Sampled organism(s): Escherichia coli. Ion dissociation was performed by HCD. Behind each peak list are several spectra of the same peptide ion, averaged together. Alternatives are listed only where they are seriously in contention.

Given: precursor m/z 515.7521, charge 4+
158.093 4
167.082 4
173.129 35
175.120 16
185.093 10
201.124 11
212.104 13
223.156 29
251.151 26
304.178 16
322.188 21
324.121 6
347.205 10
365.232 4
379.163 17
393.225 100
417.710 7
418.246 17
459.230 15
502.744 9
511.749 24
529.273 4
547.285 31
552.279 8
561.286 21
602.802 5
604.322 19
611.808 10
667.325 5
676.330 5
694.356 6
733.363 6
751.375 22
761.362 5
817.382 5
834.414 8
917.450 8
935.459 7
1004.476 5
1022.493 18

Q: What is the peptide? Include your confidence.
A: HIAAPNETVSTM(cam)GFEAATR
Conf.: 0.99
Runners-up: none close

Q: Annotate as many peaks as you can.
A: {"y1-NH3": 158.093, "int(TV-CO)": 173.129, "y1": 175.120, "int(TV)": 201.124, "int(PN)": 212.104, "a2": 223.156, "b2": 251.151, "b3-H2O": 304.178, "b3": 322.188, "y3": 347.205, "a4": 365.232, "b4": 393.225, "b8^2+": 417.710, "y4": 418.246, "y5-H2O": 529.273, "y5": 547.285, "b11-H2O^2+": 552.279, "b11^2+": 561.286, "b6": 604.322, "y6": 694.356, "b7": 733.363, "y7": 751.375, "b8-NH3": 817.382, "b8": 834.414}

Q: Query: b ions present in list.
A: b2, b3, b4, b6, b7, b8 and b11.

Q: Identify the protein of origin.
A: Beta-ketoacyl-[acyl-carrier-protein] synthase III (fabH, P0A6R0), residues 43 to 61.